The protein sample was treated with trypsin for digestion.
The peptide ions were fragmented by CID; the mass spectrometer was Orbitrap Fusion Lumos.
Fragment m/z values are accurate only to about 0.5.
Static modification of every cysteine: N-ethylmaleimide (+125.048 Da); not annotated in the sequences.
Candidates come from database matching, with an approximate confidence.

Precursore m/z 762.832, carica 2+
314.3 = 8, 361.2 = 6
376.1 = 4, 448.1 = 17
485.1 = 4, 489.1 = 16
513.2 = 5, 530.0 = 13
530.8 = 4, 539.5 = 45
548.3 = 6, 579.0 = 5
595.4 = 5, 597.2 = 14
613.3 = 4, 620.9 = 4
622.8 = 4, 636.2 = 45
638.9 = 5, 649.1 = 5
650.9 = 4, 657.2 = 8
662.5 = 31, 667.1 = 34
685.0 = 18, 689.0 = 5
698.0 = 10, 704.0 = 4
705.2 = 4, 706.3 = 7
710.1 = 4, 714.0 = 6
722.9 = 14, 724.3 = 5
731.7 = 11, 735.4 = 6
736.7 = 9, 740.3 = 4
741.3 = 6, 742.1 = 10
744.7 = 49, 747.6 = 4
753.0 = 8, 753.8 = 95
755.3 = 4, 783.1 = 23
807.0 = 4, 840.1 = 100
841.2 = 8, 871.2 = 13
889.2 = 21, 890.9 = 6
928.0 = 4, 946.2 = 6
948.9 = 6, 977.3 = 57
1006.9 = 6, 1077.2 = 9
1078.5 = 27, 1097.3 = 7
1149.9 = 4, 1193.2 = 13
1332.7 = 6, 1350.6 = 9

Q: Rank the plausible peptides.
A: EAMDTHGFGMSSVR
Estimated probability: 99%
Runners-up: -

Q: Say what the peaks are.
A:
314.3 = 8 n/a, 361.2 = 6 y3
376.1 = 4 n/a, 448.1 = 17 y4
485.1 = 4 n/a, 489.1 = 16 y9^2
513.2 = 5 n/a, 530.0 = 13 b5-H2O
530.8 = 4 n/a, 539.5 = 45 y10^2 or b10^2
548.3 = 6 n/a, 579.0 = 5 y5
595.4 = 5 n/a, 597.2 = 14 y11^2
613.3 = 4 n/a, 620.9 = 4 n/a
622.8 = 4 n/a, 636.2 = 45 y6
638.9 = 5 n/a, 649.1 = 5 n/a
650.9 = 4 n/a, 657.2 = 8 a6
662.5 = 31 y12^2, 667.1 = 34 b6-H2O
685.0 = 18 b6, 689.0 = 5 n/a
698.0 = 10 y13^2, 704.0 = 4 n/a
705.2 = 4 n/a, 706.3 = 7 n/a
710.1 = 4 n/a, 714.0 = 6 n/a
722.9 = 14 n/a, 724.3 = 5 n/a
731.7 = 11 n/a, 735.4 = 6 n/a
736.7 = 9 n/a, 740.3 = 4 n/a
741.3 = 6 n/a, 742.1 = 10 b7
744.7 = 49 n/a, 747.6 = 4 n/a
753.0 = 8 n/a, 753.8 = 95 parent-H2O^2
755.3 = 4 n/a, 783.1 = 23 y7
807.0 = 4 n/a, 840.1 = 100 y8
841.2 = 8 y8 M+1, 871.2 = 13 b8-H2O
889.2 = 21 b8, 890.9 = 6 n/a
928.0 = 4 b9-H2O, 946.2 = 6 b9
948.9 = 6 n/a, 977.3 = 57 y9
1006.9 = 6 n/a, 1077.2 = 9 b10
1078.5 = 27 y10, 1097.3 = 7 n/a
1149.9 = 4 n/a, 1193.2 = 13 y11
1332.7 = 6 n/a, 1350.6 = 9 n/a

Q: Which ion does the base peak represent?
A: The peak at m/z 840.1 belongs to y8, i.e. the last 8 residues (GFGMSSVR), charge 1+.